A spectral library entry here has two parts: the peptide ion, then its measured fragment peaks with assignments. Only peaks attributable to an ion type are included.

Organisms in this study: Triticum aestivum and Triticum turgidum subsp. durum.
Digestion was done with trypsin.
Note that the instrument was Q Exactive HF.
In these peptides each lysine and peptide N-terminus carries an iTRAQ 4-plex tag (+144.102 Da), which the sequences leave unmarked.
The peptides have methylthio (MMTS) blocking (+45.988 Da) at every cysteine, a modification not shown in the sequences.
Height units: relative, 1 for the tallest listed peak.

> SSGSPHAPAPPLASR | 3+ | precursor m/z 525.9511
110.071 : 0.49 <H immonium>
145.109 : 0.11 <cleaved tag>
175.119 : 0.13 <y1>
320.692 : 0.22 <y6++>
384.689 : 0.09 <b7++>
445.216 : 0.18 <b4-H2O>
463.226 : 0.23 <b4>
542.277 : 0.08 <b5-H2O>
543.321 : 0.15 <y5>
640.376 : 0.27 <y6>
697.334 : 0.58 <b6>
711.406 : 0.10 <y7>
808.463 : 1.00 <y8>
879.504 : 0.11 <y9>
Estimated confidence: 99%